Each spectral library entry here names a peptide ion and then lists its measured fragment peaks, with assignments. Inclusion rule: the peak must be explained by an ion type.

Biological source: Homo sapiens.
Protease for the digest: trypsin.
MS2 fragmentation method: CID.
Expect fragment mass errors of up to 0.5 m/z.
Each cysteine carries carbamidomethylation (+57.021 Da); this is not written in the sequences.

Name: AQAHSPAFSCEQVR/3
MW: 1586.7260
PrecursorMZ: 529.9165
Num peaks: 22
175.1 10 y1+
274.1 8 y2+
346.3 15 y5++
389.7 46 y6++
402.3 18 y3+
405.9 33 b8++
440.3 20 b9-H2O++ or y11+++
449.2 24 b9++
463.3 27 y7++
495.2 9 b5+
520.5 27 b10-H2O++
524.0 100 precursor-H2O+++
593.9 15 b11++
657.9 14 b12++
663.4 25 b7+
691.4 40 y5+
695.0 13 y12++
707.5 36 b13++
778.4 40 y6+
779.4 11 y6+ isotope
810.4 30 b8+
811.5 9 b8+ isotope
Estimated probability: 0.99

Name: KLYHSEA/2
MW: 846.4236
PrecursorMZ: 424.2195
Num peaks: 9
201.2 10 y2-H2O+
379.7 73 b6++
415.1 100 precursor-H2O++
542.3 23 b4+
543.4 7 b4+ isotope
606.3 17 y5+
629.4 10 b5+
719.4 29 y6+
720.3 8 y6+ isotope
Estimated probability: 0.99